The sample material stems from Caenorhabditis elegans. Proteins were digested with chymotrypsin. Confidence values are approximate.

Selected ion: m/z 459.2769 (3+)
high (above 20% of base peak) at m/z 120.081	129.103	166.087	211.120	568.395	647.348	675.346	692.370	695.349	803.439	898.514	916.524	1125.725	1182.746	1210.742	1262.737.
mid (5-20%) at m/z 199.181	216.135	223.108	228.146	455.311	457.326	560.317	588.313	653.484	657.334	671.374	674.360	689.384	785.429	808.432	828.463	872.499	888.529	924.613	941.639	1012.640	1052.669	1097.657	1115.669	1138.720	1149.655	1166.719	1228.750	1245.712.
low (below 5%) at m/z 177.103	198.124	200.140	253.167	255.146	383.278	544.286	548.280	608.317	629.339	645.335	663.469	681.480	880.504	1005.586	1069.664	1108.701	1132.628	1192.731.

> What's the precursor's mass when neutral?
Take the m/z, subtract 1.00728, multiply what remains by 3, and you get 1374.809 Da.

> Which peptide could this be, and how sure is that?
ILRGKISRQTGF
How sure: firm

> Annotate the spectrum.
- imm F, 120.081
- y1, 166.087
- a2, 199.181
- y2, 223.108
- b3, 383.278
- int LRGK, 455.311
- b5, 568.395
- y5, 608.317
- a6, 653.484
- b6-H2O, 663.469
- b6, 681.480
- y6, 695.349
- y7, 808.432
- b8, 924.613
- b9, 1052.669
- y10-NH3, 1132.628
- y10, 1149.655
- a11, 1182.746
- b11-H2O, 1192.731
- b11, 1210.742
- y11-NH3, 1245.712
- y11, 1262.737

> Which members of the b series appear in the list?
b3, b5, b6, b8, b9 and b11.